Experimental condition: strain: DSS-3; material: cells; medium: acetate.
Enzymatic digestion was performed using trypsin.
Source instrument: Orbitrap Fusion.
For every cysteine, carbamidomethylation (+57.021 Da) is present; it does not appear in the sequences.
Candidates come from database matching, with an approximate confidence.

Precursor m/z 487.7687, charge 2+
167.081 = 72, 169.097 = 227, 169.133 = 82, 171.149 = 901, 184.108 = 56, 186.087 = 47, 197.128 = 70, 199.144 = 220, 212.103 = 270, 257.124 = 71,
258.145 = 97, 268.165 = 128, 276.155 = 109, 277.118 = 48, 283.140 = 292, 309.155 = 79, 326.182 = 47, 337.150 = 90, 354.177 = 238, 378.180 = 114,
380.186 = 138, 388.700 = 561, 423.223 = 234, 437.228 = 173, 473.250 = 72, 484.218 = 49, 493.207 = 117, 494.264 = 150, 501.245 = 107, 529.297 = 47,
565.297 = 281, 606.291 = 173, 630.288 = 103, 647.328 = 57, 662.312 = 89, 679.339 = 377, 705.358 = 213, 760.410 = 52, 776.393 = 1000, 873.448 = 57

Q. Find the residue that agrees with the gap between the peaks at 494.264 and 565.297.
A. Taking the difference yields 71.033, in agreement with alanine (A), residue mass 71.037.

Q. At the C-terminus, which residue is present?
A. K, that is, lysine.

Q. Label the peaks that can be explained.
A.
m/z 171.149: a2
m/z 184.108: internal PN-CO
m/z 186.087: internal NA
m/z 199.144: b2
m/z 212.103: internal PN
m/z 257.124: internal NAA
m/z 258.145: y2-H2O
m/z 276.155: y2
m/z 277.118: internal FE
m/z 283.140: internal PNA
m/z 354.177: internal PNAA
m/z 380.186: y7-NH3++
m/z 388.700: y7++
m/z 423.223: y3
m/z 494.264: y4
m/z 501.245: internal PNAAF
m/z 565.297: y5
m/z 630.288: internal PNAAFE
m/z 662.312: y6-NH3
m/z 679.339: y6
m/z 776.393: y7

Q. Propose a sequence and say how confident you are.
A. VVPNAAFEK
Confidence: very high, 99%
Likely also present: VPAVIDCAK [z=2] - b2 197.128, b3 268.165, y3 378.180, y4 493.207, y5 606.291, y6 705.358, y8 873.448